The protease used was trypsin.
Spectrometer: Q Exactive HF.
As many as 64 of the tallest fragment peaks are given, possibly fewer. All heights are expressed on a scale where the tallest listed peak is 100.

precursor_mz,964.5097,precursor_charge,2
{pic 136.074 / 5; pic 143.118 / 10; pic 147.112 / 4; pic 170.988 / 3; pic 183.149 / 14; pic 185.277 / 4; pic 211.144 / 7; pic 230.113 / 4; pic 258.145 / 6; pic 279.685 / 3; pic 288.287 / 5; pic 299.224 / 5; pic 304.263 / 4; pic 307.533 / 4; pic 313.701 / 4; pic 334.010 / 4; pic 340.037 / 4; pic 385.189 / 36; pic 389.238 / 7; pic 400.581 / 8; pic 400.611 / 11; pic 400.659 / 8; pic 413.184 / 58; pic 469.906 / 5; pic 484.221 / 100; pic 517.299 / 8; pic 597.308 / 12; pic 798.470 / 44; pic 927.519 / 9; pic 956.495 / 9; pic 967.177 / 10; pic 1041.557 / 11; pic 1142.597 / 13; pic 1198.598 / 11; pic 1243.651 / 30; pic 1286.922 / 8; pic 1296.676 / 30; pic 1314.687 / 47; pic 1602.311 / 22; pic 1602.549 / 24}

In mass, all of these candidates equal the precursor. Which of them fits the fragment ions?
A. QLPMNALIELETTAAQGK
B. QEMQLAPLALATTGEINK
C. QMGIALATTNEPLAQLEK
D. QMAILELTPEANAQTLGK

Candidate C.

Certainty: almost certain, 99%
Peak annotations: y1 at 147.112, y3 at 389.238, y4 at 517.299, y7 at 798.470, y8 at 927.519, y9 at 1041.557, y10 at 1142.597, y11 at 1243.651, y12 at 1314.687, y2-18 at 258.145, y12-18 at 1296.676, b4-17 at 413.184, b5-17 at 484.221, b6-17 at 597.308, PL-28 internal at 183.149, PL internal at 211.144